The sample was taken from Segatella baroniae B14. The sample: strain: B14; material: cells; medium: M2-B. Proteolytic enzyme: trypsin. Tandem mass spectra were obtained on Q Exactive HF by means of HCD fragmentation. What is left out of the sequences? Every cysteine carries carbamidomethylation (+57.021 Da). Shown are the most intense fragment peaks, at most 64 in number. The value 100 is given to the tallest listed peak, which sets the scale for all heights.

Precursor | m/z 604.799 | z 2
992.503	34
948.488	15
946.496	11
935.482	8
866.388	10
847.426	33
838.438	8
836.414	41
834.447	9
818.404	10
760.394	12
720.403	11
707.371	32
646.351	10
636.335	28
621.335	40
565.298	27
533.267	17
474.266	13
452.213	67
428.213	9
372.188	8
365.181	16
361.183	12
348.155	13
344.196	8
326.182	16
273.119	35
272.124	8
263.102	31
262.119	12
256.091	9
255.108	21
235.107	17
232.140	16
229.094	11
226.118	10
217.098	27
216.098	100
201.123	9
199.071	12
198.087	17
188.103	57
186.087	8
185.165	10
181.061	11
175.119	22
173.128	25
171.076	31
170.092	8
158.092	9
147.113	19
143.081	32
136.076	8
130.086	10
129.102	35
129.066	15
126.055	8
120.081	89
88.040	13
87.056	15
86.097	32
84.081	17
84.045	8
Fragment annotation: 120.081 = immonium F, 847.426 = y7, 86.097 = immonium L/I, 263.102 = b2, 175.119 = y1, 533.267 = y4, 235.107 = a2, 87.056 = immonium N, 88.040 = immonium D, 760.394 = y6, 946.496 = y8, 646.351 = y5, 158.092 = y1-NH3, 84.045 = immonium E-H2O, 372.188 = y6-NH3++
Sequence: FDVSNLEQTR
P(correct): 99%
Modifications: none
Elemental formula: C51H81N15O19
Calculated mass: 1207.5833 Da
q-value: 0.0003
Protein: 3-oxoacyl-[acyl-carrier-protein] reductase (PBR_1472, D8DTI8)
Neutral mass: 1207.583 Da